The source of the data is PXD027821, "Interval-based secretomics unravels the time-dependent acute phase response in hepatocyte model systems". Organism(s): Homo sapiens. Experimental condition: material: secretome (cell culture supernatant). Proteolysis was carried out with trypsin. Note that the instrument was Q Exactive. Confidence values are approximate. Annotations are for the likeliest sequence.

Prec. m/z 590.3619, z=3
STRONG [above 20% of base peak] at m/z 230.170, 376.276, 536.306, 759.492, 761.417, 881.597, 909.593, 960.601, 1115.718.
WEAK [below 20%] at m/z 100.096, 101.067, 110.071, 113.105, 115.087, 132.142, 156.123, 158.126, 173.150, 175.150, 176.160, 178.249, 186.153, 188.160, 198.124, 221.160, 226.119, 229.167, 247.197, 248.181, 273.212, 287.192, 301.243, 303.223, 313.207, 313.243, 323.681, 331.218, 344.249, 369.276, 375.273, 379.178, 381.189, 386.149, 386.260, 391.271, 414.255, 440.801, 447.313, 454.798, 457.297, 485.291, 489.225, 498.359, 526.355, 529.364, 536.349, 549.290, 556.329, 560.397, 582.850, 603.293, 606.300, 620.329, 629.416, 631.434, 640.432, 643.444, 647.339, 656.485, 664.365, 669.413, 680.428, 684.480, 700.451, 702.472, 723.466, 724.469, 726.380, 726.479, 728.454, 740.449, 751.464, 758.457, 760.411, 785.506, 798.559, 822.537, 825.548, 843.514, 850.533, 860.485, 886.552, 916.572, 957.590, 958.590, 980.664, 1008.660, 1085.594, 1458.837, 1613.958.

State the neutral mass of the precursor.
1768.064 Da, calculated as (m/z − 1.00728) × 3.

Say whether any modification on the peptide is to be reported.
Yes, this peptide carries a TMT 6/10/11-plex tag on the N-terminus, a TMT 6/10/11-plex tag on K2, carbamidomethylation on C8 and a TMT 6/10/11-plex tag on K9.

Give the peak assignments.
376.276 [y1]; 536.306 [y2]; 664.365 [y3]; 761.417 [y4]; 860.485 [y5]; 1085.594 [y7]; 684.480 [b2]; 391.271 [b3^2+]; 909.593 [b4]; 1008.660 [b5]; 647.339 [y3-17]; 656.485 [a2]; 881.597 [a4]; 980.664 [a5]; 386.149 [PQC(cam) internal]; 230.170 [whole tag]

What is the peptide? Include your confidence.
#1 (tmt)-PK(tmt)PQVPQC(cam)K(tmt) - 99%

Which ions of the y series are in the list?
y1, y2, y3, y4, y5 and y7.

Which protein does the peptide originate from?
Unconventional myosin-Ie (MYO1E, Q12965), residues 1049 to 1057.